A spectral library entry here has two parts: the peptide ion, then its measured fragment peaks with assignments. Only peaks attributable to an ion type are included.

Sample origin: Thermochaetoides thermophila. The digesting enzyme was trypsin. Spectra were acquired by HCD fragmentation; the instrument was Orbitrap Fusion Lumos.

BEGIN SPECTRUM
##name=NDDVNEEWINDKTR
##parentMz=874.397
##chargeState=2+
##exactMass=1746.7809
Peak m/z,int,annotation
202.082,627,a2
213.050,778,b2-17
214.118,301,internal VN
230.077,6083,b2
244.093,825,internal NE
276.166,1260,y2
327.093,710,b3-18
328.077,962,b3-17
329.145,311,internal DVN
343.161,276,internal VNE
345.104,7831,b3
355.125,268,internal NEE-18
373.135,874,internal NEE
404.261,3242,y3
416.177,998,a4
427.146,273,b4-17
444.172,1470,b4
519.288,1175,y4
541.190,339,b5-17
558.215,449,b5
616.304,558,y5-17
633.331,4631,y5
644.303,393,y10-17^2+
652.814,1122,y10^2+
670.231,676,b6-17
687.257,824,b6
702.348,1054,y11^2+
729.387,385,y6-17
746.415,4541,y6
751.350,264,y12-17^2+
759.862,1031,y12^2+
799.273,443,b7-17
816.299,427,b7
817.375,414,y13^2+
865.392,604,p-18^2+
865.884,1815,p-17^2+
915.467,578,y7-17
932.493,8066,y7
985.350,344,b8-17
1002.378,309,b8
1043.525,912,y8-18
1044.508,433,y8-17
1061.536,6318,y8
1172.567,1006,y9-18
1173.552,309,y9-17
1190.578,4438,y9
1286.610,654,y10-18
1287.595,2163,y10-17
1304.620,9999,y10
1403.687,1442,y11
1501.689,271,y12-17
1518.714,1088,y12
END SPECTRUM
Match confidence: confident